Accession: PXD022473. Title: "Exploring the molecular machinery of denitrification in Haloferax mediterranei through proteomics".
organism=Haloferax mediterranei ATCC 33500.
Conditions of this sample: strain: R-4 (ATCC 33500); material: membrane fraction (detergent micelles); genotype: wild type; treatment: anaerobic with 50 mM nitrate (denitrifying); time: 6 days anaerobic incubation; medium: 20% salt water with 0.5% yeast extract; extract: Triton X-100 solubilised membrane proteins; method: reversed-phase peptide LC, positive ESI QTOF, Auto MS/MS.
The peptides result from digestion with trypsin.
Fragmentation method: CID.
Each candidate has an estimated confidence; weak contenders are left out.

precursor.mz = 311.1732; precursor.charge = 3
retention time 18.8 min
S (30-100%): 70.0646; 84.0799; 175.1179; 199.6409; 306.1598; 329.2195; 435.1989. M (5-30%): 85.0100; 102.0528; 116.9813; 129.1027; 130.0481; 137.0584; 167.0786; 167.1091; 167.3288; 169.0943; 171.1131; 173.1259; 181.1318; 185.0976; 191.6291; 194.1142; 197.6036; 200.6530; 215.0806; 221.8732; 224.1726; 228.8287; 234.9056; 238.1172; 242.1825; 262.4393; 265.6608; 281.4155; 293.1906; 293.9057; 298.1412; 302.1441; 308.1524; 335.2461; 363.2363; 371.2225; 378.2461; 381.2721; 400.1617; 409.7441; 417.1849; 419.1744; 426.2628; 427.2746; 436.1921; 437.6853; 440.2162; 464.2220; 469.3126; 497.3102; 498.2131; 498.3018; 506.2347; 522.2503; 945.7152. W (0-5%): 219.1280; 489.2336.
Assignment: KISPAEMR - 99%
Modifications: none
Calculated monoisotopic mass: 930.4957 Da
Bonds covered: 6 of 7
Source protein: 2-oxo acid dehydrogenase subunit E2 (pdhC, I3R8Q8)
Organism: Haloferax mediterranei
Neutral mass: 930.498 Da
Explained peaks: 70.0646 is imm. P, 84.0799 is imm. K-NH3, 102.0528 is imm. E, 175.1179 is y1, 224.1726 is b2-H2O, 242.1825 is b2, 302.1441 is y5^2, 306.1598 is y2, 329.2195 is b3, 417.1849 is y3-H2O, 426.2628 is b4, 435.1989 is y3, 469.3126 is a5, 497.3102 is b5, 506.2347 is y4